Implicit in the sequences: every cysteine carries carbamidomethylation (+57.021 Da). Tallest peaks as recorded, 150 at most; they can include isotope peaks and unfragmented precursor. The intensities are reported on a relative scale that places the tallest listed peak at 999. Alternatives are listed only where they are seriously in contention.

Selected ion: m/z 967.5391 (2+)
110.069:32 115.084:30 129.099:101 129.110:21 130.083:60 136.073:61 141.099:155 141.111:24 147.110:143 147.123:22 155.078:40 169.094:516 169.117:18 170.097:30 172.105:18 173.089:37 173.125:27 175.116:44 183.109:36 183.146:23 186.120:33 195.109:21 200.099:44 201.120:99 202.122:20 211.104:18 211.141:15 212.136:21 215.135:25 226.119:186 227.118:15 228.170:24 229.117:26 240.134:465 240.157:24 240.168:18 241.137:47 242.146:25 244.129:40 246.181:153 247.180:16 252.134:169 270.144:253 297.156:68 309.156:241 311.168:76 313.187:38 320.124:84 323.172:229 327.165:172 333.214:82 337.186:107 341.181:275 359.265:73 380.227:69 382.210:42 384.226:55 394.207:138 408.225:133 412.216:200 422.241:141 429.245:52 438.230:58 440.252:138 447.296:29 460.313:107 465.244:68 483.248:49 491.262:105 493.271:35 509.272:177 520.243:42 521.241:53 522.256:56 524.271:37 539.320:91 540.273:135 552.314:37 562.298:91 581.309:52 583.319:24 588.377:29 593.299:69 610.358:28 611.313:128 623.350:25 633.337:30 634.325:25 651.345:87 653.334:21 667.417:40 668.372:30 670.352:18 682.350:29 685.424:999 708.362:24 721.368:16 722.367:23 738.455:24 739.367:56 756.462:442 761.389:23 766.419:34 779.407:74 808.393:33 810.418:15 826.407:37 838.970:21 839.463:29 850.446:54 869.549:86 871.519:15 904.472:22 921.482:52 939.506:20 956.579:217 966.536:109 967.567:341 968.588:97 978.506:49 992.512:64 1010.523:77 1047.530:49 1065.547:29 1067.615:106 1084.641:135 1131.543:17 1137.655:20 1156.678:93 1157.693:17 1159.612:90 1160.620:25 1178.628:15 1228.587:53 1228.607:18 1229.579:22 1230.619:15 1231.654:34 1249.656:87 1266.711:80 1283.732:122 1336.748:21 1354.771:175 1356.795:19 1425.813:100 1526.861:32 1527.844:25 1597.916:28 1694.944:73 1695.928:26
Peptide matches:
1. PAAPATAAQAQSIAPGATIVK (confidence 99%)
Chemical formula: C85H144N24O27 | Calculated monoisotopic mass: 1933.0633 Da | Cleavages seen: 17 of 20 | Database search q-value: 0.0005 | Measured neutral mass: 1933.064 Da | Stretches of unproven order: P1-A2, G16-A17, V20-K21
Ion assignments: y7 = 685.424, b2 = 169.094, b3 = 240.134, y8 = 756.462, int APAT = 341.181, int PAT = 270.144, y10 = 956.579, int PATAA = 412.216, int APG = 226.119, b6 = 509.272, y14 = 1354.771, int PGAT = 327.165, int PAT-H2O = 252.134, y2 = 246.181, int PGATI = 440.252, y11 = 1084.641, b5 = 408.225, y13 = 1283.732, y4 = 460.313, b4 = 337.186, y11-NH3 = 1067.615, b6-H2O = 491.262, y15 = 1425.813, b7-H2O = 562.298, int PGATIV = 539.320, b8 = 651.345, b14 = 1249.656, y9 = 869.549, y13-NH3 = 1266.711, b9 = 779.407, y18 = 1694.944, y3 = 359.265, a5 = 380.227, int APGA = 297.156, b10 = 850.446, b11 = 978.506, b12-H2O = 1047.530, b3 iso1 = 241.137, int ATA = 244.129, y7-H2O = 667.417, b14-H2O = 1231.654, y16 = 1526.861, b8-H2O = 633.337, b2 iso1 = 170.097, b12 = 1065.547, y18-NH3++ = 839.463, y6 = 588.377, a8 = 623.350, y8-H2O = 738.455, y2-H2O = 228.170, b9-H2O = 761.389, y14-H2O = 1336.748, a3 = 212.136, y18-H2O++ = 838.970, y12-H2O = 1137.655, b13 = 1178.628

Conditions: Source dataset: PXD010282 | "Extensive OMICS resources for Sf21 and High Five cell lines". Species in the dataset: Spodoptera frugiperda and Trichoplusia ni. Sample details: strain: Sf21; material: cells; extract: tryptic peptides, high pH reversed-phase prefractionated; method: MaxQuant Andromeda peak list, HCD FTMS. enzyme=trypsin. The software merged each recognised isotope cluster into one peak at charge 1.